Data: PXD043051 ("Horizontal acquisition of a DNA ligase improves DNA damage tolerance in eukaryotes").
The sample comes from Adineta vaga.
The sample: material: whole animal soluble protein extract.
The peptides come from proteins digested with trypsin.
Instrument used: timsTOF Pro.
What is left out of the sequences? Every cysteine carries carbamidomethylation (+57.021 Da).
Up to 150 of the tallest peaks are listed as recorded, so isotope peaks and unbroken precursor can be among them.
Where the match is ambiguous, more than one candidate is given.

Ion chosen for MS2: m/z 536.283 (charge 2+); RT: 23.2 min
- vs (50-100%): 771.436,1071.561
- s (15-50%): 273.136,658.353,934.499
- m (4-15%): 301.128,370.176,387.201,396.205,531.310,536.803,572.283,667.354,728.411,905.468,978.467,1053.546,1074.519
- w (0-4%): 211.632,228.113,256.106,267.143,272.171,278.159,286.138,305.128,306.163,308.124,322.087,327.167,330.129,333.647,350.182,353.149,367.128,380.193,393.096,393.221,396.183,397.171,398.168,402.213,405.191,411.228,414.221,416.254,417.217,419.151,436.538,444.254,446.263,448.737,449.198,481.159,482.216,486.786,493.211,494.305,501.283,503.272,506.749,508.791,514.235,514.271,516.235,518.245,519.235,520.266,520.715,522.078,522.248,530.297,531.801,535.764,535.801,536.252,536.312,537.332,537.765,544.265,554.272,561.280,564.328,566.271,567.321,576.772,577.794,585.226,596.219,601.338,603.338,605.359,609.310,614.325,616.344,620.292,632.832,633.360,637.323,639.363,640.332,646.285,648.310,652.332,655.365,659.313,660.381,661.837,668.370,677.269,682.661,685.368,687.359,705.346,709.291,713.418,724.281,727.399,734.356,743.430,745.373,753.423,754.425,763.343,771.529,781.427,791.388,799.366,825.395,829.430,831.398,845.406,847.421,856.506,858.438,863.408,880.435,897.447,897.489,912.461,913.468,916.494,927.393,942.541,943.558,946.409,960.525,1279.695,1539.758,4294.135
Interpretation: HYLGTIPDR - almost certain
Mods: none | Molecular formula: C48H74N14O14 | Theoretical neutral mass: 1070.5509 Da | Cleavages seen: 6 of 8 | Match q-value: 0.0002 | Neutral mass: 1070.551 Da | Stretches of unproven order: G4-T5, P7-D8
Fragment ions: 273.136 is a2, 301.128 is b2, 370.176 is y3-NH3, 387.201 is y3, 396.205 is b3-H2O, 554.272 is b5-H2O, 572.283 is b5, 658.353 is y6, 667.354 is b6-H2O, 685.368 is b6, 753.423 is y7-H2O, 754.425 is y7-H2O M+1, 771.436 is y7, 897.447 is b8, 916.494 is y8-H2O, 934.499 is y8, 1071.561 is precursor